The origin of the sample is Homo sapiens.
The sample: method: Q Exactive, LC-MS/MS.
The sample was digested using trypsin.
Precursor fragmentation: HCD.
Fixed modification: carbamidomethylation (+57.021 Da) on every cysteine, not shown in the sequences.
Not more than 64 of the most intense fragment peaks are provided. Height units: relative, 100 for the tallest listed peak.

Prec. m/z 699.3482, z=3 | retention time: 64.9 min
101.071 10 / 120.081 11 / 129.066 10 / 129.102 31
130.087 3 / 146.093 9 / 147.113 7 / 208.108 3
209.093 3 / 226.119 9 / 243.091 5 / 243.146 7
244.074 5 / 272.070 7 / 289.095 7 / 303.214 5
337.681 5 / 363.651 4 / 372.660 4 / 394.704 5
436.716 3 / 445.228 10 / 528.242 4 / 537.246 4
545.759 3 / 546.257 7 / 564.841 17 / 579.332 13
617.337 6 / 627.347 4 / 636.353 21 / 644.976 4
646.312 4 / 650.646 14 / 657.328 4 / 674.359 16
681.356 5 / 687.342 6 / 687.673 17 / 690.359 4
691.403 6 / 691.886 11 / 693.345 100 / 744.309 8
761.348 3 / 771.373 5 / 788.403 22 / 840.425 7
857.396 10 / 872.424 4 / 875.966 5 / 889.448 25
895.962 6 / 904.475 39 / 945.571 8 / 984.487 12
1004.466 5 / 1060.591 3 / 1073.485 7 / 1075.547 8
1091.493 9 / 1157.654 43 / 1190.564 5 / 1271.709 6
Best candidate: QCGGTTRIFSVTNGGQERK
P(correct): 99%
Mods: only the fixed ones
Molecular formula: C85H142N30O30S
Monoisotopic mass: 2095.0229 Da
Intensity explained: 60%
Species: Homo sapiens
Neutral mass: 2095.023 Da
Fragment assignments:
101.071 10 "a1+" / 120.081 11 "immonium F" / 129.066 10 "unknown" / 129.102 31 "y1-H2O+"
130.087 3 "y1-NH3+" / 146.093 9 "unknown" / 147.113 7 "y1+" / 208.108 3 "unknown"
209.093 3 "unknown" / 226.119 9 "unknown" / 243.091 5 "unknown" / 243.146 7 "unknown"
244.074 5 "unknown" / 272.070 7 "b2-NH3+" / 289.095 7 "b2+" / 303.214 5 "y2+"
337.681 5 "y6++" / 363.651 4 "unknown" / 372.660 4 "b7-NH3++" / 394.704 5 "y7++"
436.716 3 "y8-NH3++" / 445.228 10 "y8++" / 528.242 4 "unknown" / 537.246 4 "unknown"
545.759 3 "b10-H2O++" / 546.257 7 "unknown" / 564.841 17 "unknown" / 579.332 13 "unknown"
617.337 6 "y5+" / 627.347 4 "unknown" / 636.353 21 "unknown" / 644.976 4 "unknown"
646.312 4 "b12-NH3++" / 650.646 14 "unknown" / 657.328 4 "y6-NH3+" / 674.359 16 "y6+"
681.356 5 "unknown" / 687.342 6 "unknown" / 687.673 17 "unknown" / 690.359 4 "unknown"
691.403 6 "unknown" / 691.886 11 "unknown" / 693.345 100 "p-H2O+++" / 744.309 8 "b7-NH3+"
761.348 3 "unknown" / 771.373 5 "y7-NH3+" / 788.403 22 "y7+" / 840.425 7 "unknown"
857.396 10 "b8-NH3+" / 872.424 4 "y8-NH3+" / 875.966 5 "y16++" / 889.448 25 "y8+"
895.962 6 "y17-NH3++" / 904.475 39 "y17++" / 945.571 8 "unknown" / 984.487 12 "y18++"
1004.466 5 "b9-NH3+" / 1060.591 3 "unknown" / 1073.485 7 "unknown" / 1075.547 8 "y10+"
1091.493 9 "b10-NH3+" / 1157.654 43 "unknown" / 1190.564 5 "b11-NH3+" / 1271.709 6 "unknown"